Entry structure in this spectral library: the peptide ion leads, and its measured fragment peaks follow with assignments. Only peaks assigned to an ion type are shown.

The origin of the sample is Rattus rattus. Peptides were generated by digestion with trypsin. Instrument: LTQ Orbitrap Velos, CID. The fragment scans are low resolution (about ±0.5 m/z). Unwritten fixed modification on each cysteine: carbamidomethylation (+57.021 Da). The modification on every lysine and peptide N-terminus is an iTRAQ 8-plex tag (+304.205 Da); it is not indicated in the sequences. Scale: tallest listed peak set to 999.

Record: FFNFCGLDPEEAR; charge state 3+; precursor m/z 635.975
301.3 134 y5^2
358.8 43 y6^2
375.3 35 y3
430.9 289 b4^2
443.9 44 y8^2
452.4 200 b1
453.3 36 b1 iso1
504.3 39 y4
523.9 183 y9^2
539.4 128 b6^2
596.0 251 b7^2
597.3 136 y10^2
599.5 190 b2
600.5 63 b2 iso1
601.3 921 y5
602.3 242 y5 iso1
653.5 238 b8^2
713.5 300 b3
714.5 95 b3 iso1
716.4 999 y6
717.4 306 y6 iso1
728.1 35 y12^2
829.5 71 y7
860.6 214 b4
861.5 96 b4 iso1
866.7 59 b12^2
886.5 356 y8
887.5 161 y8 iso1
1020.5 122 b5
1021.6 60 b5 iso1
1046.5 82 y9
1047.5 47 y9 iso1
1077.6 302 b6
1078.5 182 b6 iso1
1190.6 32 b7
1305.6 106 b8
1306.6 72 b8 iso1
Estimated probability: 0.99

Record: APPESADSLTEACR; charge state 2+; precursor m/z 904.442
348.3 31 a1
376.3 430 b1
377.4 36 b1 iso1
406.3 34 y3
535.3 18 y4
636.3 29 y5
668.6 22 y12^2
708.0 26 y13-H2O^2
717.1 597 y13^2
749.4 13 y6
836.5 198 y7
837.5 69 y7 iso1
951.5 42 y8
952.6 15 y8 iso1
972.6 76 b7
973.7 29 b7 iso1
1022.6 26 y9
1109.5 68 y10
1110.5 38 y10 iso1
1238.6 33 y11
1239.5 19 y11 iso1
1335.6 63 y12
1336.6 37 y12 iso1
1414.6 44 y13-H2O
1432.6 999 y13
1433.6 534 y13 iso1
Estimated probability: 0.99

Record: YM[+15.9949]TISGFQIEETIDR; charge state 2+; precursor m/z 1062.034
440.4 156 a1
468.3 477 b1
504.3 201 y4
633.4 216 y5
716.5 125 b3
762.5 228 y6
829.5 184 b4
875.5 213 y7
1003.5 171 y8
1004.6 102 y8 iso1
1120.6 98 b7
1207.7 407 y10
1208.6 381 y10 iso1
1248.7 97 b8
1294.6 999 y11
1295.6 699 y11 iso1
1407.7 290 y12
1408.7 245 y12 iso1
1508.8 384 y13
1509.8 390 y13 iso1
1591.7 590 a11
1655.8 208 y14
1656.8 224 y14 iso1
Estimated probability: 0.99

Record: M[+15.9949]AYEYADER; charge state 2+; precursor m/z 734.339
304.2 999 y2
452.4 99 b1
653.3 198 y5
654.4 48 y5 iso1
782.3 85 y6
815.5 104 b4
945.5 111 y7
946.5 61 y7 iso1
1016.5 231 y8
1017.6 118 y8 iso1
1164.6 897 b7
1165.5 349 b7 iso1
1293.6 73 b8
Estimated probability: 0.99